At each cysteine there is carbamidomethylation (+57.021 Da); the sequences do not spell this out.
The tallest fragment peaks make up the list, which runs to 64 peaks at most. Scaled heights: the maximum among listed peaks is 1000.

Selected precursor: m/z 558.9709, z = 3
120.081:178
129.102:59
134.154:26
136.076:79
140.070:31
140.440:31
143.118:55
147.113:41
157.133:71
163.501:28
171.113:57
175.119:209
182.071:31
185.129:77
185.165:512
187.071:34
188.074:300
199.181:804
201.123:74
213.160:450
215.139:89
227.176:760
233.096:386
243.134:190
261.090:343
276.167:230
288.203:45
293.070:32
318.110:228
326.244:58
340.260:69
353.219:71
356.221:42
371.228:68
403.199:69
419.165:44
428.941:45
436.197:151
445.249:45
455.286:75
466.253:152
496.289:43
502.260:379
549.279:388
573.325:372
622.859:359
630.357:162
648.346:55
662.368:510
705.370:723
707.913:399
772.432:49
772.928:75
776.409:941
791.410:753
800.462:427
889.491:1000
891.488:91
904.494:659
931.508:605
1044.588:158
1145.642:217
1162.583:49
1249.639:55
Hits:
* MEGIVTIMGLKPETR: firm
Theoretical neutral mass: 1673.8844 Da; Intensity explained: 33%; Bonds covered: 12 of 14; Precursor neutral mass: 1673.891 Da; Cleavage: one end was not made by the enzyme; Order taken from the database: G9-L10, P12-E13
Annotated peaks: 175.119 is y1 | 276.167 is y2 | 502.260 is y4 | 630.357 is y5 | 800.462 is y7 | 931.508 is y8 | 466.253 is y8(2+) | 1044.588 is y9 | 1145.642 is y10 | 573.325 is y10(2+) | 622.859 is y11(2+) | 707.913 is y13(2+) | 772.432 is y14(2+) | 261.090 is b2 | 318.110 is b3 | 233.096 is a2 | 371.228 is int(GIVT) | 403.199 is int(TIMG) | 445.249 is int(VTIM) | 772.928 is y14(2+)+i

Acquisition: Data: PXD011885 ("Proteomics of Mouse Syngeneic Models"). Sample origin: Mus musculus. Conditions of this sample: strain: EMT6; tumor type: breast cancer; extract: membrane-enriched fraction. Digestion of the proteins employed trypsin. Run on Q Exactive, fragmented with HCD.